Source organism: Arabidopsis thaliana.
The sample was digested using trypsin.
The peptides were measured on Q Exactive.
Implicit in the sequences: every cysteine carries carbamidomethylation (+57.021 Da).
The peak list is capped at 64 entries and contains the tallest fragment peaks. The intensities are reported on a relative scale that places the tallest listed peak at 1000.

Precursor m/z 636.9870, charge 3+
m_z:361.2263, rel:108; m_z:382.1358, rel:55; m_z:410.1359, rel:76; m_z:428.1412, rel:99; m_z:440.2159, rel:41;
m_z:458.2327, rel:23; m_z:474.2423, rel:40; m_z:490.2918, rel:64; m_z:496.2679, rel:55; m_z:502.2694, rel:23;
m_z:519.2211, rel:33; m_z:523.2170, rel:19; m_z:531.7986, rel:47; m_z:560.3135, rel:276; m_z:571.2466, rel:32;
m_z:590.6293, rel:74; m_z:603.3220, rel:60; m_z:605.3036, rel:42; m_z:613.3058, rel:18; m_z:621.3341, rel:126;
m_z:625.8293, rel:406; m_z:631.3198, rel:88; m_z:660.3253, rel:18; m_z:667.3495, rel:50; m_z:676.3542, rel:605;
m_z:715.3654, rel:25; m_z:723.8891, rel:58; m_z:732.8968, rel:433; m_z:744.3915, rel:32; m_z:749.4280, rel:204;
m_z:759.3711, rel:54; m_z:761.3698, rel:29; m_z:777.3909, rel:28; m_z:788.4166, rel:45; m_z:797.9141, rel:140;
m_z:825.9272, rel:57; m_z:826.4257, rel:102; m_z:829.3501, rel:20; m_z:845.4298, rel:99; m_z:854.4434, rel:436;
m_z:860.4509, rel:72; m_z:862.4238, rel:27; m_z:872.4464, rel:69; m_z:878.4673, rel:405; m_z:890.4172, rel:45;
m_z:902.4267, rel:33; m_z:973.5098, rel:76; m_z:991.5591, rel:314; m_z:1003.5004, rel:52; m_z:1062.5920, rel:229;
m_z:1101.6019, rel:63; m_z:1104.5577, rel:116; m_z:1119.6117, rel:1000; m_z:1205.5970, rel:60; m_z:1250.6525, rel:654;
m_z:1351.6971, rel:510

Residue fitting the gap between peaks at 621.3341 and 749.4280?
The gap equals 128.0939 and corresponds to lysine (K), which has a residue mass of 128.0950.

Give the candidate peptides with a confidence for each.
SNGGELTMGAIEKMELTK
Confidence in the match: confident

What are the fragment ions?
y4: 490.29
y5: 621.33
y6: 749.43
y7: 878.47
y8: 991.56
y9: 1062.59
y9(2+): 531.80
y10: 1119.61
y10(2+): 560.31
y11: 1250.65
y11(2+): 625.83
y12: 1351.70
y12(2+): 676.35
y13(2+): 732.90
y15(2+): 825.93
y16(2+): 854.44
y5-H2O: 603.32
y7-H2O: 860.45
y10-H2O: 1101.60
y12-H2O(2+): 667.35
y13-H2O(2+): 723.89
y14-H2O(2+): 788.42
y16-H2O(2+): 845.43
b5-NH3: 428.14
b9-H2O: 829.35
precursor-NH3(3+): 631.32
int(IEKM): 502.27
y15(2+)+i: 826.43

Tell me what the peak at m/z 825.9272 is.
Identity of m/z 825.9272: y15(2+) - the last 15 residues (GELTMGAIEKMELTK), charge 2+.

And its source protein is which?
Allene oxide synthase, chloroplastic (CYP74A, Q96242), residues 358 to 375 (other genes whose proteins hold it: 3).